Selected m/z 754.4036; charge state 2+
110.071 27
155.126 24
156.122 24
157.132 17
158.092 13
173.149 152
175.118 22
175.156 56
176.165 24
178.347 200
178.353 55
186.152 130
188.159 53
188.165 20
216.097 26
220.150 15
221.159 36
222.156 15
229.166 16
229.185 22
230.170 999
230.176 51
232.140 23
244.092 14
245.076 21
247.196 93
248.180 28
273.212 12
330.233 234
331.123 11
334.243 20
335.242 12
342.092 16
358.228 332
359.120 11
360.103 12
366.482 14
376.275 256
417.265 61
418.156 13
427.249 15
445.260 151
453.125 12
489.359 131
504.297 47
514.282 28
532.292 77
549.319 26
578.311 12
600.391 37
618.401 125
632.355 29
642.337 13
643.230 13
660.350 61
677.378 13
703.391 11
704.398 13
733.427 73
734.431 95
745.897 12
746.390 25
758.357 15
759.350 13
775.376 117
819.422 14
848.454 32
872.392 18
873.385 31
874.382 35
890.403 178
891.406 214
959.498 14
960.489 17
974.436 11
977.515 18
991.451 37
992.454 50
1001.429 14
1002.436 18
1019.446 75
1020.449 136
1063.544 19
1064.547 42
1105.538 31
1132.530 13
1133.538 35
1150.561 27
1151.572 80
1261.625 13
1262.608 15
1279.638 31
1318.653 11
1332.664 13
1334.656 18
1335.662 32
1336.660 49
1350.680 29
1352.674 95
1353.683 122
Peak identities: {"whole tag": 230.170, "a1": 330.233, "int(SQD)": 331.123, "int(DN[+0.9840]E-H2O)": 342.092, "b1": 358.228, "int(QDN[+0.9840])": 359.120, "int(DN[+0.9840]E)": 360.103, "y1": 376.275, "a2": 417.265, "int(SSQD)": 418.156, "b2-H2O": 427.249, "b2": 445.260, "y2": 489.359, "a3": 504.297, "b3-H2O": 514.282, "b3": 532.292, "y3-H2O": 600.391, "y3": 618.401, "a4": 632.355, "b4-H2O": 642.337, "b4": 660.350, "y4": 733.427, "b5-NH3": 758.357, "b5": 775.376, "y5": 848.454, "b6-H2O": 872.392, "b6-NH3": 873.385, "b6": 890.403, "a7": 991.451, "b7-H2O": 1001.429, "b7": 1019.446, "y7": 1063.544, "b8": 1132.530}
Proposed sequence: [+229.1629]-QSSQDN[+0.9840]ELK[+229.1629]
Reliability: very high
Lower-ranked matches: nothing close
Elemental formula: C57[13C]8H108N14[15N]2O24 | Theoretical neutral mass: 1506.7931 Da | Precursor error: -0.3 ppm | Explained intensity: 55% | Bond coverage: 8 of 8 | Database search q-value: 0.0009 | Protein match: Peptidyl-prolyl cis-trans isomerase G (PPIG, Q13427) | Measured neutral mass: 1506.793 Da

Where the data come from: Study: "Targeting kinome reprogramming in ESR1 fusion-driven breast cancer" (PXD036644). The study covers Homo sapiens and Mus musculus. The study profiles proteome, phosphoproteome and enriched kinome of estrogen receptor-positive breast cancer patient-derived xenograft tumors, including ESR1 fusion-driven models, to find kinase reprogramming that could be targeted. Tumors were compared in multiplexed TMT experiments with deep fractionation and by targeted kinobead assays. Cryo-pulverized tumors lysed in 8M urea, LysC/trypsin digested, TMT11 labelled, high-pH RP fractionated (96 to 25 fractions); Fe-NTA phosphopeptide enrichment; Easy-nLC 1200 with Orbitrap Fusion Lumos, HCD. Sample conditions: material: patient-derived xenograft tumor; clinical group: ER-positive breast cancer; fraction: 05. The protease here was trypsin. MS2 fragmentation method: HCD.